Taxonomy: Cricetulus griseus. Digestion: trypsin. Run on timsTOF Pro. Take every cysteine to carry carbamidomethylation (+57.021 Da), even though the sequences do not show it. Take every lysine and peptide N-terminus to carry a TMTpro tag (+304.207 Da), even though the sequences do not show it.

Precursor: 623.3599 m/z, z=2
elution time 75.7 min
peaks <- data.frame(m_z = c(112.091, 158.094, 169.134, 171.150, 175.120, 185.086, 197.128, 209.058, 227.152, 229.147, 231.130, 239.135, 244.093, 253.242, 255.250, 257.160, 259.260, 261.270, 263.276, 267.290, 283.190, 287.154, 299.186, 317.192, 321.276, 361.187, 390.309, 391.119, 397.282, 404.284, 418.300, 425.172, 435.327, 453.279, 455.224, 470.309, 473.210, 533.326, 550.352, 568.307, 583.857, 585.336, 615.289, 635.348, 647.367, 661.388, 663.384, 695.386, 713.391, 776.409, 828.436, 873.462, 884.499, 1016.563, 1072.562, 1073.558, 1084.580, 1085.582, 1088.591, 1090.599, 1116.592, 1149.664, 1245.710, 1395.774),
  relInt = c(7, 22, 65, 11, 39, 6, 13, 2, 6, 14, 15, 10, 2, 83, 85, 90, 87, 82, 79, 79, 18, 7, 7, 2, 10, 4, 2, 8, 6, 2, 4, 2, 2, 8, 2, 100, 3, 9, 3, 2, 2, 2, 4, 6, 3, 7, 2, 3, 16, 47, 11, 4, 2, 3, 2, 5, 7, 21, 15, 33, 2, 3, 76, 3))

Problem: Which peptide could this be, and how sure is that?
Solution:
1. LDQDPVVR [confident]

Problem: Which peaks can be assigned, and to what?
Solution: 175.120 y1; 470.309 y4; 585.336 y5; 713.391 y6; 828.436 y7; 418.300 b1; 533.326 b2; 661.388 b3; 776.409 b4; 873.462 b5; 158.094 y1-NH3; 257.160 y2-NH3; 453.279 y4-NH3; 568.307 y5-NH3; 695.386 y6-H2O; 390.309 a1; 1245.710 parent

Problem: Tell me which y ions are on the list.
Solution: y1, y4, y5, y6 and y7.